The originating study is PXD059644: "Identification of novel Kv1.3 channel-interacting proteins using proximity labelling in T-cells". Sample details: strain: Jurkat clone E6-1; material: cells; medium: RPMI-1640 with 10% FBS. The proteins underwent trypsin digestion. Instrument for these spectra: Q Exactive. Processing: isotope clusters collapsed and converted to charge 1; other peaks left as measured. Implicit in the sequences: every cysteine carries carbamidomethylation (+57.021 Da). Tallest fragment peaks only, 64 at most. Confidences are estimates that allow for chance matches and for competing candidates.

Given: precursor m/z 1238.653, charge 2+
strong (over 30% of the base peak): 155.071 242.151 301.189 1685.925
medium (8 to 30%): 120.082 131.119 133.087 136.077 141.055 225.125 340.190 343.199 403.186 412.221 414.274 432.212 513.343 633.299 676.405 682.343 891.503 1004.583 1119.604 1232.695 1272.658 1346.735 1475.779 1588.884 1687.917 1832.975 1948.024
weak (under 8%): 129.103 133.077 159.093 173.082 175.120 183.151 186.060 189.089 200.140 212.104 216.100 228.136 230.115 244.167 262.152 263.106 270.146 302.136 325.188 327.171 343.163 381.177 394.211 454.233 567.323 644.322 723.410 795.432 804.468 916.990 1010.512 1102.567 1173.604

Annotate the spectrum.
y(2) 244.167
y(3) 301.189
y(4) 414.274
y(5) 513.343
y(6) 676.405
y(7) 804.468
y(8) 891.503
y(9) 1004.583
y(10) 1119.604
y(11) 1232.695
y(12) 1346.735
y(13) 1475.779
y(14) 1588.884
y(15) 1685.925
y(16) 1832.975
y(16)^2 916.990
y(17) 1948.024
b(2) 242.151
b(3) 343.199
b(6) 644.322
y(1)-H2O 129.103
y(10)-NH3 1102.567
y(21)-NH3^2 1173.604
b(2)-NH3 225.125
b(3)-H2O 325.188
b(4)-H2O 412.221
TS internal 189.089
NL-CO internal 200.140
QT-H2O internal 212.104
SQ internal 216.100
NL internal 228.136
QT internal 230.115
DF internal 263.106
SVD internal 302.136
PLE internal 340.190
NLD internal 343.163
TSVD internal 403.186
PLEN internal 454.233
PLENLD internal 682.343
imm(F) 120.082
imm(Y) 136.077

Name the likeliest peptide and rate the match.
LQTSVDFPLENLDLSQYVIGPK (firm, 99%)